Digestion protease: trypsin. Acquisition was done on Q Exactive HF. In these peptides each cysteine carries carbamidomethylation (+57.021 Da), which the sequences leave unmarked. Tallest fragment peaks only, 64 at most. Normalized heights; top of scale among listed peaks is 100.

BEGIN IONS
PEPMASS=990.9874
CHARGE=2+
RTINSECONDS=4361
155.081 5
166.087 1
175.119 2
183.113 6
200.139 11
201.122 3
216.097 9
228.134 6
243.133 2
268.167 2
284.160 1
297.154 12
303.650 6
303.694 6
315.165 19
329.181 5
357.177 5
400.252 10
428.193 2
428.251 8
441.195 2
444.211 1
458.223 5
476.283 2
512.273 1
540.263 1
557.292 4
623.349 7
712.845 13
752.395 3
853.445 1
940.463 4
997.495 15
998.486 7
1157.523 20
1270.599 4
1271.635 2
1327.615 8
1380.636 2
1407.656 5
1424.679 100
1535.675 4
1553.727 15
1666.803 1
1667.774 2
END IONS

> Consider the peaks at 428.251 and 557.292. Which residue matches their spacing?
The separation is 129.041, consistent with glutamate (E) at residue mass 129.043.

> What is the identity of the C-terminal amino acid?
R, that is, arginine.

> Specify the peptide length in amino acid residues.
Length: 18 residues.

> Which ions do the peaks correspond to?
175.119 y1, 476.283 y4, 623.349 y5, 752.395 y6, 853.445 y7, 940.463 y8, 997.495 y9, 1157.523 y10, 1270.599 y11, 1327.615 y12, 1424.679 y13, 712.845 y13^2+, 1553.727 y14, 1666.803 y15, 201.122 b2, 315.165 b3, 428.251 b4, 557.292 b5, 1407.656 y13-NH3, 183.113 b2-H2O, 297.154 b3-H2O, 540.263 b5-NH3, 400.252 a4, 155.081 int PG, 200.139 int NI-CO, 216.097 int TN, 228.134 int NI, 243.133 int IE, 268.167 int PGL, 329.181 int TNI, 357.177 int NIE, 428.193 int PGLC, 458.223 int TNIE

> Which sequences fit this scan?
VTNIEPGLCGSTEFSTIR (confidence 0.99)

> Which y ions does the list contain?
y1, y4, y5, y6, y7, y8, y9, y10, y11, y12, y13, y14 and y15.

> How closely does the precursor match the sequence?
The error is -1.0 ppm relative to the theoretical m/z of 990.9884.